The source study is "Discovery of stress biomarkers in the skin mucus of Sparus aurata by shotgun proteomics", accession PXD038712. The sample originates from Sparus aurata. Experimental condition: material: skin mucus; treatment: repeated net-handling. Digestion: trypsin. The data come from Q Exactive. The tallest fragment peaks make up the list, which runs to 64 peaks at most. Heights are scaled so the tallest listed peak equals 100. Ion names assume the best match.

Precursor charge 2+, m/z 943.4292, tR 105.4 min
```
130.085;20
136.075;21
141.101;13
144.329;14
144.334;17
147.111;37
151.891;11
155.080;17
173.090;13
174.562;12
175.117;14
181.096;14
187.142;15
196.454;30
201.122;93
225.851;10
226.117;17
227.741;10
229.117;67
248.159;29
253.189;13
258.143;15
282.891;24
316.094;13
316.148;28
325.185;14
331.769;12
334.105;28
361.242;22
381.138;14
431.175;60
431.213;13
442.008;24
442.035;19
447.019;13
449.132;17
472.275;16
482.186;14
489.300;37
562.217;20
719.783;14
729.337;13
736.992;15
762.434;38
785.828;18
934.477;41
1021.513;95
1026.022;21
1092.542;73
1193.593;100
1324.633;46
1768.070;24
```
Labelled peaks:
147.11: y1
248.16: y2
361.24: y3
489.30: y4
762.43: y7
934.48: y9
1021.51: y10
1092.54: y11
1193.59: y12
1324.63: y13
229.12: b2
316.15: b3
431.18: b4
562.22: b5
130.09: y1-NH3
472.28: y4-NH3
201.12: a2
155.08: internal-TA-H2O
173.09: internal-TA
316.09: internal-SDM-H2O
334.11: internal-SDM
Top hit: DISDMMTASGDSSVQLTK - secure, 99%
Modifications: none
Chemical formula: C75H128N20O32S2
Precursor error: -0.3 ppm
Share of listed intensity explained: 64%
From protein: CAP-Gly domain containing linker protein 1 (CLIP1, A0A671VVG4)
Residues the ladder does not order: D1-I2, G10-D11, S12-V14